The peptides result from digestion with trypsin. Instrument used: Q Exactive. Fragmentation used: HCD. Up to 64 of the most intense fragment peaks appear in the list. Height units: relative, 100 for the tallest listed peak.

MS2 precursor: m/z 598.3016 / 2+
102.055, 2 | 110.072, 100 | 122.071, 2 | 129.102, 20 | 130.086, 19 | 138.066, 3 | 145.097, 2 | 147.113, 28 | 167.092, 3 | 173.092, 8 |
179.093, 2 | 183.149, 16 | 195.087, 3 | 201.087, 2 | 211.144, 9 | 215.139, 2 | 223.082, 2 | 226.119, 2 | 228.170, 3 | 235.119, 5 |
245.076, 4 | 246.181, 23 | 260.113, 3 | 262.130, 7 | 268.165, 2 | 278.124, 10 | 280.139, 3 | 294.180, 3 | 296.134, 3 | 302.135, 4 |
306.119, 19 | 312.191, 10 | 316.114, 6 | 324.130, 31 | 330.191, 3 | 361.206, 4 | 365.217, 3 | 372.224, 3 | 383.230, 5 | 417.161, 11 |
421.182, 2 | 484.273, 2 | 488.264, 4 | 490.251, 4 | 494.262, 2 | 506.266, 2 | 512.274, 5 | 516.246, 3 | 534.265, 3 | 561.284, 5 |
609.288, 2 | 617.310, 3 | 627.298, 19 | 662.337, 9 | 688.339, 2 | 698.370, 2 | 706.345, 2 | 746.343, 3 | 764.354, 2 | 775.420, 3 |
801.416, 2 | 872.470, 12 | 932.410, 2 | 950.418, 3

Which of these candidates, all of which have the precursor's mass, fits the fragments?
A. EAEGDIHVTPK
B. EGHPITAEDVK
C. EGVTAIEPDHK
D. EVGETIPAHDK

The answer is EGHPITAEDVK, option B.

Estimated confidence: 0.99
Marked peaks: 102.06 a1, 110.07 immonium H, 129.10 y1-H2O, 130.09 y1-NH3, 145.10 int(TA-CO), 147.11 y1, 167.09 int(GH-CO), 173.09 int(TA), 183.15 int(PI-CO), 195.09 int(GH), 201.09 int(AE), 211.14 int(PI), 215.14 int(IT), 228.17 y2-H2O, 235.12 int(HP), 245.08 int(ED), 246.18 y2, 294.18 int(PIT-H2O), 296.13 a3, 302.14 int(TAE), 306.12 b3-H2O, 312.19 int(PIT), 316.11 int(AED), 324.13 b3, 361.21 y3, 383.23 int(PITA), 417.16 int(TAED), 421.18 b4, 490.25 y4, 512.27 int(PITAE), 516.25 b10-H2O^2+, 534.27 b5, 561.28 y5, 617.31 b6-H2O, 627.30 int(PITAED), 662.34 y6, 688.34 b7-H2O, 706.35 b7, 775.42 y7, 872.47 y8, 932.41 b9-H2O, 950.42 b9